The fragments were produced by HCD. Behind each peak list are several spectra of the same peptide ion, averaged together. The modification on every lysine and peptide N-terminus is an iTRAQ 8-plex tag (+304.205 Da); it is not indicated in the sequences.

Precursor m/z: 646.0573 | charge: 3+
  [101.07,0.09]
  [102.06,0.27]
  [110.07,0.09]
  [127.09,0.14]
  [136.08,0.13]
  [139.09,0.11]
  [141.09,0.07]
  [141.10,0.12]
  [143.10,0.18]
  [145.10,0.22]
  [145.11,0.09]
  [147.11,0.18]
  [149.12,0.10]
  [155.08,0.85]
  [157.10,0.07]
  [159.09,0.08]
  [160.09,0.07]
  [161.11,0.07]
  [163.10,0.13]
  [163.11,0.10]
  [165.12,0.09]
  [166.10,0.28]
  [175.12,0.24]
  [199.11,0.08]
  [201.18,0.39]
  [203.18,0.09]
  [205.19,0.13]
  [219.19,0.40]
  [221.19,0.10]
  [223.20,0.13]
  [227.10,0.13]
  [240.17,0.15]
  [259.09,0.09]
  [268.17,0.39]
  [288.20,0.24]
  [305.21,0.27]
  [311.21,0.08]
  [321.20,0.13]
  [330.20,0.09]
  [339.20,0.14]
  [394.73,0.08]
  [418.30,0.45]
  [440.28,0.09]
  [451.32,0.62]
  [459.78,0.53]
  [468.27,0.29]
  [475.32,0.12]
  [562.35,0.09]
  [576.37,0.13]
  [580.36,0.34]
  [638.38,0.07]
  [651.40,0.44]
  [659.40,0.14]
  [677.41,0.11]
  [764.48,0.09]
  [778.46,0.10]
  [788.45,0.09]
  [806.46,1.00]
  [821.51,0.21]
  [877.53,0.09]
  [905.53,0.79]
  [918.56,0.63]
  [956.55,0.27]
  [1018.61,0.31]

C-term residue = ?
Lysine, K.

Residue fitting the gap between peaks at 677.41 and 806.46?
Peak-to-peak difference 129.05; matches glutamate (E), residue mass 129.04.

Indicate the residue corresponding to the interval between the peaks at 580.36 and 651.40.
The interval measures 71.04 and matches alanine (A), residue mass 71.04.

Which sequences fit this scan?
IGTTEVIPGLAEK
Estimated confidence: 99%

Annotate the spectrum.
m/z 102.06: imm E
m/z 127.09: internal PG-CO
m/z 155.08: internal PG
m/z 268.17: internal IPG
m/z 305.21: intact tag
m/z 339.20: internal PGLA
m/z 418.30: b1
m/z 451.32: y1
m/z 459.78: y6^2
m/z 475.32: b2
m/z 562.35: y2-H2O
m/z 576.37: b3
m/z 580.36: y2
m/z 651.40: y3
m/z 659.40: b4-H2O
m/z 677.41: b4
m/z 764.48: y4
m/z 778.46: a5
m/z 788.45: b5-H2O
m/z 806.46: b5
m/z 821.51: y5
m/z 877.53: a6
m/z 905.53: b6
m/z 918.56: y6
m/z 1018.61: b7

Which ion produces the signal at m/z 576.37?
Ion: b3. m/z: 576.37. Corresponds to the first 3 residues (IGT), charge 1+.

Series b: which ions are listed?
b1, b2, b3, b4, b5, b6 and b7.